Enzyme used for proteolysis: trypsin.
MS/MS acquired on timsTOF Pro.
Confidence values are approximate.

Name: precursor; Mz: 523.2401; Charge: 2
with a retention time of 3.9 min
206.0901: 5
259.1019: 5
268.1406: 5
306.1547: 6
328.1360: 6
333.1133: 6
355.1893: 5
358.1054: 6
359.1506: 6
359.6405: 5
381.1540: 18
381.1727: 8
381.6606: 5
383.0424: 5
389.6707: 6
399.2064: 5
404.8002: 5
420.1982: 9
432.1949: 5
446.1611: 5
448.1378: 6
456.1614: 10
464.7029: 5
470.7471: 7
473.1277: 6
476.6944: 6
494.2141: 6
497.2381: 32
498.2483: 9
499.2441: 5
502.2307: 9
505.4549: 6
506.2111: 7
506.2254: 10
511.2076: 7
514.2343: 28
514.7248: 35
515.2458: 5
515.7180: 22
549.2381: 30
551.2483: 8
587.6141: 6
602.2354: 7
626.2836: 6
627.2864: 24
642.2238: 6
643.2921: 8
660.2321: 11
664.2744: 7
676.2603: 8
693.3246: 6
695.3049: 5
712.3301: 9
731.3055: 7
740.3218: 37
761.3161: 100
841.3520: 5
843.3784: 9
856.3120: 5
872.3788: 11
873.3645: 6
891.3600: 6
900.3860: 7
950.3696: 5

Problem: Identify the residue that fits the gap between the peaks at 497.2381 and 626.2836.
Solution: Here the gap is 129.0455, a match for glutamate (E) with its residue mass of 129.0426.

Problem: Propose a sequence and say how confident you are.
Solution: QRPDENMR
P(correct): 98%

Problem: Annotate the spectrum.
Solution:
268.1406 b2-NH3
306.1547 y2
420.1982 y3
497.2381 b4
514.2343 p-H2O(2+)
514.7248 p-NH3(2+)
549.2381 y4
626.2836 b5
664.2744 y5
712.3301 a6
740.3218 b6
761.3161 y6
900.3860 y7-NH3

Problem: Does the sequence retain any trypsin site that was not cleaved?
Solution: No missed sites.

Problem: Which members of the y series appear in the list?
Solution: y2, y3, y4, y5 and y6.

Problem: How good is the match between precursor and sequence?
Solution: Error -10.9 ppm vs. calculated m/z 523.2458.

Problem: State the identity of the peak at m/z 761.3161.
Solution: At m/z 761.3161 the ion is y6, which denotes the last 6 residues (PDENMR), charge 1+.